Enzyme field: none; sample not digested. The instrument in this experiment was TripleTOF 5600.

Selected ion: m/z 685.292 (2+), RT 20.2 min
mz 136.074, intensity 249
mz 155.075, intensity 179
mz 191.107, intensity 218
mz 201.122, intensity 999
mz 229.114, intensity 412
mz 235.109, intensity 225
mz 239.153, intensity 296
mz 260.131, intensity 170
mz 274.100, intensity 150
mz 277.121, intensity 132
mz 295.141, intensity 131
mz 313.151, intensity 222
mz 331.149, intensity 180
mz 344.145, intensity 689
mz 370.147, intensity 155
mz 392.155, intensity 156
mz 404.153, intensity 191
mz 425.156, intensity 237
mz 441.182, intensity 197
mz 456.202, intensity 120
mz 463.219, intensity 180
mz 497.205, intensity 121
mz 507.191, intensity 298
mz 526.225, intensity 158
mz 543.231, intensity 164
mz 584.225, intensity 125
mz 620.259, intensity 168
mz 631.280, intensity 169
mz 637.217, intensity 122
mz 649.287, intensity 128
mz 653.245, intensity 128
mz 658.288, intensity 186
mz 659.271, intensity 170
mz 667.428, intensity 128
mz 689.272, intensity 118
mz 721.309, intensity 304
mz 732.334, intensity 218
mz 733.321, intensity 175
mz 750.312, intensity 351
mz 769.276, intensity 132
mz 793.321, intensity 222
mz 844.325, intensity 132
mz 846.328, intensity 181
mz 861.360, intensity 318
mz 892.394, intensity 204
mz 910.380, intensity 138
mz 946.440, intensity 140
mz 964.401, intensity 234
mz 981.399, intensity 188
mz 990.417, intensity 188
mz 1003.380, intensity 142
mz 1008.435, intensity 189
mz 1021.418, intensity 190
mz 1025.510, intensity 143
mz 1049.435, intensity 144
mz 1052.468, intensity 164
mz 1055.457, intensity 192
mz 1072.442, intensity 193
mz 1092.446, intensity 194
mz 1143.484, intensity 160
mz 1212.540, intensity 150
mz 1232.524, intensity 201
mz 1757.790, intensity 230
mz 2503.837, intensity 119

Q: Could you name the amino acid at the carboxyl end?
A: Threonine [T].

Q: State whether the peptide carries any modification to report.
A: No.

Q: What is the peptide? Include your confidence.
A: DLDFETGDAGASAT (almost certain, 99%)

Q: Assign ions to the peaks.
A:
  201.12 a2
  344.15 b3
  229.11 b2
  750.31 y9
  861.36 y10-H2O
  721.31 b6
  964.40 b9
  1232.52 b13-H2O
  1092.45 b11
  1021.42 b10
  1008.44 y11-H2O
  631.28 y8-H2O
  620.26 b5
  649.29 y8

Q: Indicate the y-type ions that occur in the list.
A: y8 and y9.

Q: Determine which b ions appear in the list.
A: b2, b3, b5, b6, b9, b10 and b11.

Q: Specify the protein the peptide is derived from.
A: Eukaryotic translation initiation factor 5A-1 (EIF5A, P63241), residues 4 to 17 (other genes whose proteins hold it: 1).